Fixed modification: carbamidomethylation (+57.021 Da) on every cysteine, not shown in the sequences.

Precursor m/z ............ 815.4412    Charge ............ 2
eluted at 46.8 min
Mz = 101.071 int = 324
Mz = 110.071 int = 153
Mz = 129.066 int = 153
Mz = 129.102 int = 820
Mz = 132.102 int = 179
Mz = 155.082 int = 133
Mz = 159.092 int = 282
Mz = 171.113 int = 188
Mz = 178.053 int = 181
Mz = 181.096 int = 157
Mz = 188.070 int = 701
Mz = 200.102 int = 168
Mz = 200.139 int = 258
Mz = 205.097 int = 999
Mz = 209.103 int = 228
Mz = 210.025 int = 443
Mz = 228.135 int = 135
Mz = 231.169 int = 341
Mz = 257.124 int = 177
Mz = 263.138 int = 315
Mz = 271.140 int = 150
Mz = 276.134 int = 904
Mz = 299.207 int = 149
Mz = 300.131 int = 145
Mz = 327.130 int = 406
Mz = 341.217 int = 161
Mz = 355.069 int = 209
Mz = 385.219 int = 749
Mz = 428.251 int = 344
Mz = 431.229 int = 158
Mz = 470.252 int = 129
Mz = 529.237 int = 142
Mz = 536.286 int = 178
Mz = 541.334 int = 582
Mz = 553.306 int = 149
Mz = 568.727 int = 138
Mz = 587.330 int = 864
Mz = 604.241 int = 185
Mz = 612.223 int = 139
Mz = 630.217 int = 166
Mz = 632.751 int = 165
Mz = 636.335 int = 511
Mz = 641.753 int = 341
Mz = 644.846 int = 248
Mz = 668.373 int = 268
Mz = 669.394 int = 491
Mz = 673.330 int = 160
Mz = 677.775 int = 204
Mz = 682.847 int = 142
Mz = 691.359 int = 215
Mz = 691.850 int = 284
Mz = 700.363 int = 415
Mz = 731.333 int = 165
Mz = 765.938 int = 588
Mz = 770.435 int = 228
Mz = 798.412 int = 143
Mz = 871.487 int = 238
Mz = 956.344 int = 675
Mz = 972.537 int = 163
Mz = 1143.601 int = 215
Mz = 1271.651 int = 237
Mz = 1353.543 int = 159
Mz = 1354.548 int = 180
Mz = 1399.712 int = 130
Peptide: VAKEIQTTTGNQQVL
Probability: 99%
Chemical formula: C69H120N20O25 | Calculated mass: 1628.8733 Da | Precursor error: -3.4 ppm | Explained intensity: 29% | Cleavages seen: 12 of 14 | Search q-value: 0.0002 | Protein: Retinol dehydrogenase 11 (RDH11, Q8TC12) | Protein positions: 81-95 | Neutral mass: 1628.868 Da | Order not shown by the fragments: V1-A2, G10-N11
Labelled peaks: 101.071 -> Q immonium, 132.102 -> y1, 171.113 -> b2, 231.169 -> y2, 299.207 -> b3, 300.131 -> int. GNQ, 341.217 -> y3-H2O, 428.251 -> b4, 541.334 -> b5, 636.335 -> b12²⁺, 669.394 -> b6, 691.359 -> b13-H2O²⁺, 691.850 -> b13-NH3²⁺, 700.363 -> b13²⁺, 770.435 -> b7, 871.487 -> b8, 972.537 -> b9, 1143.601 -> b11, 1271.651 -> b12, 1399.712 -> b13

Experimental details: The sample originates from Homo sapiens. Sarkosyl-insoluble filaments, HFIP disassembly, urea, reduction/alkylation, chymotrypsin digestion, STAGE-tip fractionation (5-60% MeCN), nanoLC C18, Q Exactive Plus, DDA top15. Proteins were subjected to digestion with chymotrypsin. The spectra come from Q Exactive Plus, and fragmentation was by HCD.